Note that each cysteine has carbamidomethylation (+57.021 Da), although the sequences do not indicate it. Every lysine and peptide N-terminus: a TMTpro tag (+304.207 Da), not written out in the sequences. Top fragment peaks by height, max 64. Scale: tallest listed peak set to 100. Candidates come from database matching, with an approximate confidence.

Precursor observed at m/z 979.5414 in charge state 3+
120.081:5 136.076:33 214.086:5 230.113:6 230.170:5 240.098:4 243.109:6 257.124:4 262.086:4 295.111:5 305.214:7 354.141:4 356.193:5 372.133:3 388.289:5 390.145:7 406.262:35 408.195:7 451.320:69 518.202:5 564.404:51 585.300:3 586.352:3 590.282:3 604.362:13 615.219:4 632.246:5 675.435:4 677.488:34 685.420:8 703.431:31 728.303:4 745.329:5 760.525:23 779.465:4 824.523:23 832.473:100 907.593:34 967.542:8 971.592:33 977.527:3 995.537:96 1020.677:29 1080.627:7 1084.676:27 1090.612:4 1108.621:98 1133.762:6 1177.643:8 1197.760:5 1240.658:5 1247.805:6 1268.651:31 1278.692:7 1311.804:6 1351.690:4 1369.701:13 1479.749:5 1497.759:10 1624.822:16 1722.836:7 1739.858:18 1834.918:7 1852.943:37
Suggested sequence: TPTVEYICTQQNILFM[Oxidation]LLK [99%]
Molecular formula: C121[13C]14H220N26[15N]4O37S2
Calculated mass: 2935.6048 Da
Precursor error: -0.8 ppm
Explained intensity: 93%
Cleavages seen: 17 of 18
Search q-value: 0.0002
Protein match: Calcium binding protein 39 (Cab39, A0A0G2JZH0)
Protein's organism: Rattus norvegicus
Measured neutral mass: 2935.602 Da
Stretches of unproven order: P2-T3
Interpreted peaks: 832.473 = b5, 1108.621 = b7, 995.537 = b6, 451.320 = y1, 564.404 = y2, 1852.943 = b13, 406.262 = b1, 677.488 = y3, 907.593 = y5-CH4SO, 136.076 = immonium Y, 971.592 = y5, 1268.651 = b8, 703.431 = b4, 1020.677 = y6-CH4SO, 1084.676 = y6, 760.525 = y4-CH4SO, 824.523 = y4, 1739.858 = b12, 1369.701 = b9, 604.362 = b3, 1497.759 = b10, 685.420 = b4-H2O, 967.542 = a6, 1722.836 = b12-NH3, 390.145 = int CTQ, 408.195 = int LFM[Oxidation], 1834.918 = b13-H2O, 1080.627 = a7, 305.214 = intact tag, 1247.805 = y8-CH4SO, 1311.804 = y8, 243.109 = int QN, 1133.762 = y7-CH4SO, 230.113 = int TQ, 356.193 = int QNI, 1197.760 = y7, 518.202 = int CTQQ, 120.081 = immonium F, 1479.749 = b10-H2O, 1240.658 = a8, 295.111 = int FM[Oxidation], 1351.690 = b9-H2O, 257.124 = int QQ, 262.086 = int CT, 675.435 = a4, 1090.612 = b7-H2O, 586.352 = b3-H2O, 977.527 = b6-H2O, 590.282 = int PTVEY, 372.133 = int CTQ-H2O

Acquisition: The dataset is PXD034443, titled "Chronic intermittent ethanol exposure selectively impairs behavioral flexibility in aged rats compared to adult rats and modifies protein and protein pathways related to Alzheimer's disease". Taxonomy: Rattus norvegicus. Conditions of this sample: material: hippocampus; time: aged (70 weeks old at start); tmt mix: ethanol gavage and water gavage rats; fraction: 20. Proteolysis: trypsin. For these measurements the instrument was Q Exactive HF.